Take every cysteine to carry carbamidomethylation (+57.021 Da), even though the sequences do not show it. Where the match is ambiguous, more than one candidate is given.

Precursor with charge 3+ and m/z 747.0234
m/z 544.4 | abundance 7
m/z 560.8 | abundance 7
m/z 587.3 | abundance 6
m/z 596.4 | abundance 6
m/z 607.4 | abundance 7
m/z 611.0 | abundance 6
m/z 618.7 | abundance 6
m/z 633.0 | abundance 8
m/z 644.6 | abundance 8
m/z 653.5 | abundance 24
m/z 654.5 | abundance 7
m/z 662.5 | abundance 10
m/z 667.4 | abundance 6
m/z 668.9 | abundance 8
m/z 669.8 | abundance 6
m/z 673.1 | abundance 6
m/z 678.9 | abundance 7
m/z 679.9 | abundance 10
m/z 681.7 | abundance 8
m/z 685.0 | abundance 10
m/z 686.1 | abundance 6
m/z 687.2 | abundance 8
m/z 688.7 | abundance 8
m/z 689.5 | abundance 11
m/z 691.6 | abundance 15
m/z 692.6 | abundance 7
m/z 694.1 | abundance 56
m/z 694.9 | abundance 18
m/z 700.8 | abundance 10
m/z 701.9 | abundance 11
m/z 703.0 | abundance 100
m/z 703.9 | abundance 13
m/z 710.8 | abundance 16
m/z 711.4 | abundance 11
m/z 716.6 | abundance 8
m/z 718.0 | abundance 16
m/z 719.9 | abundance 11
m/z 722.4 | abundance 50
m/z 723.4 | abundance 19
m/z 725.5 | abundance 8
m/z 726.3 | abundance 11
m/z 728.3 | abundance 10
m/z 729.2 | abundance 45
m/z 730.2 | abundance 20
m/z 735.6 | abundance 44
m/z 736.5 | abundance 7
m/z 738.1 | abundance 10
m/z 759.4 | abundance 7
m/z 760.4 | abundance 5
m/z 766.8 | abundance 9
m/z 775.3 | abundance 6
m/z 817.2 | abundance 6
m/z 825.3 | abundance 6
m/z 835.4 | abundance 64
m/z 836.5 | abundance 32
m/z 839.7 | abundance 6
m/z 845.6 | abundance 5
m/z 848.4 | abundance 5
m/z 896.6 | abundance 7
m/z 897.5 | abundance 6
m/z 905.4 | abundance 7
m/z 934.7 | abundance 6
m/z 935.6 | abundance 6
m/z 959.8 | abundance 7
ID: QVEKDLEM[Oxidation]SDNVLN[Deamidated]GDLFR (about even)
Fragment annotation:
m/z 544.4 | abundance 7 | id n/a
m/z 560.8 | abundance 7 | id n/a
m/z 587.3 | abundance 6 | id n/a
m/z 596.4 | abundance 6 | id n/a
m/z 607.4 | abundance 7 | id y5
m/z 611.0 | abundance 6 | id n/a
m/z 618.7 | abundance 6 | id n/a
m/z 633.0 | abundance 8 | id n/a
m/z 644.6 | abundance 8 | id n/a
m/z 653.5 | abundance 24 | id b11++
m/z 654.5 | abundance 7 | id n/a
m/z 662.5 | abundance 10 | id n/a
m/z 667.4 | abundance 6 | id n/a
m/z 668.9 | abundance 8 | id n/a
m/z 669.8 | abundance 6 | id n/a
m/z 673.1 | abundance 6 | id n/a
m/z 678.9 | abundance 7 | id n/a
m/z 679.9 | abundance 10 | id n/a
m/z 681.7 | abundance 8 | id n/a
m/z 685.0 | abundance 10 | id n/a
m/z 686.1 | abundance 6 | id n/a
m/z 687.2 | abundance 8 | id n/a
m/z 688.7 | abundance 8 | id n/a
m/z 689.5 | abundance 11 | id n/a
m/z 691.6 | abundance 15 | id n/a
m/z 692.6 | abundance 7 | id n/a
m/z 694.1 | abundance 56 | id n/a
m/z 694.9 | abundance 18 | id n/a
m/z 700.8 | abundance 10 | id n/a
m/z 701.9 | abundance 11 | id n/a
m/z 703.0 | abundance 100 | id b12++
m/z 703.9 | abundance 13 | id n/a
m/z 710.8 | abundance 16 | id n/a
m/z 711.4 | abundance 11 | id n/a
m/z 716.6 | abundance 8 | id n/a
m/z 718.0 | abundance 16 | id n/a
m/z 719.9 | abundance 11 | id n/a
m/z 722.4 | abundance 50 | id y6
m/z 723.4 | abundance 19 | id y6 iso1
m/z 725.5 | abundance 8 | id n/a
m/z 726.3 | abundance 11 | id n/a
m/z 728.3 | abundance 10 | id n/a
m/z 729.2 | abundance 45 | id n/a
m/z 730.2 | abundance 20 | id n/a
m/z 735.6 | abundance 44 | id n/a
m/z 736.5 | abundance 7 | id n/a
m/z 738.1 | abundance 10 | id n/a
m/z 759.4 | abundance 7 | id n/a
m/z 760.4 | abundance 5 | id n/a
m/z 766.8 | abundance 9 | id n/a
m/z 775.3 | abundance 6 | id n/a
m/z 817.2 | abundance 6 | id n/a
m/z 825.3 | abundance 6 | id n/a
m/z 835.4 | abundance 64 | id y7
m/z 836.5 | abundance 32 | id y7 iso1
m/z 839.7 | abundance 6 | id n/a
m/z 845.6 | abundance 5 | id n/a
m/z 848.4 | abundance 5 | id n/a
m/z 896.6 | abundance 7 | id n/a
m/z 897.5 | abundance 6 | id n/a
m/z 905.4 | abundance 7 | id n/a
m/z 934.7 | abundance 6 | id n/a
m/z 935.6 | abundance 6 | id n/a
m/z 959.8 | abundance 7 | id n/a

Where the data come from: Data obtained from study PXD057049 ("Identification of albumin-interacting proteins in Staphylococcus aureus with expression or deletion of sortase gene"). Sample from Staphylococcus aureus. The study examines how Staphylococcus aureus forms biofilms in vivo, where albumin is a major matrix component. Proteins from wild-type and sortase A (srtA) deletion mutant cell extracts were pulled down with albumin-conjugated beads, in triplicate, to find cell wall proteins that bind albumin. Experimental condition: genotype: srtA deletion; treatment: albumin bait; extract: albumin pull-down. Protein cleavage by trypsin. Measured on LTQ Orbitrap Elite (CID). Expect fragment mass errors of up to 0.5 m/z.